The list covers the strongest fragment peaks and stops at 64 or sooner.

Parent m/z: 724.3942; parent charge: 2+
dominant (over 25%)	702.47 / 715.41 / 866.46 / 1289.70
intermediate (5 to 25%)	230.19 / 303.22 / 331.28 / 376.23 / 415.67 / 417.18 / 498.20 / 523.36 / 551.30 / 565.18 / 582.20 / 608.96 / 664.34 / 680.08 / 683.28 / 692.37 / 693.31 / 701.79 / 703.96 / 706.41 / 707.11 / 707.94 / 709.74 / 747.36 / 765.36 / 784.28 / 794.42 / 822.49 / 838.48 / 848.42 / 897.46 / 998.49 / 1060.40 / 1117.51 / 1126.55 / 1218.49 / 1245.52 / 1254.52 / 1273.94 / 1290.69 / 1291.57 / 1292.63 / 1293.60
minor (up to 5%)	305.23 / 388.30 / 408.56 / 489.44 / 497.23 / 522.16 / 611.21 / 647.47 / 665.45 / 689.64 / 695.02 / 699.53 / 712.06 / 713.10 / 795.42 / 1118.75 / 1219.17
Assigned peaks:
582.20  y(4)
683.28  y(5) +T
784.28  y(6) +T
897.46  y(7) +L
1060.40  y(8) +Y
1117.51  y(9) +G
331.28  b(1) +(tmt)-T
388.30  b(2) +G
551.30  b(3) +Y
664.34  b(4) +L
765.36  b(5) +T
866.46  b(6) +T
1126.55  b(8) +PY
565.18  y(4)-NH3
747.36  b(5)-H2O
848.42  b(6)-H2O
303.22  a(1)
523.36  a(3)
838.48  a(6)
715.41  prec-H2O++
665.45  b(4) isotope
Putative peptide: (tmt)-TGYLTTPYFR
Estimated probability: 0.99
Competing matches: nothing close
Modifications: a TMT 6/10/11-plex tag on the N-terminus
Calculated mass: 1446.7710 Da
Mass error: +2.0 ppm
Explained intensity: 44%
Cleavages seen: 7 of 9
Protein match: Serine protease inhibitor A3G (Serpina3g, Q5I2A0)
Protein positions: 234-243
Observed mass: 1446.774 Da
Order not fixed by the main ion series: P7-Y8, F9-R10

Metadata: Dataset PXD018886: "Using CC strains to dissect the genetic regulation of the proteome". Material from Mus musculus was analysed. Experimental condition: material: liver; strain: Collaborative Cross inbred strains (mixed); mixed: 10 Collaborative Cross mice of both sexes plus pooled reference channel. The proteins underwent trypsin digestion. Mass spectrometer Orbitrap Fusion Lumos, fragmentation CID. MS2 resolution: low (0.5 m/z tolerance).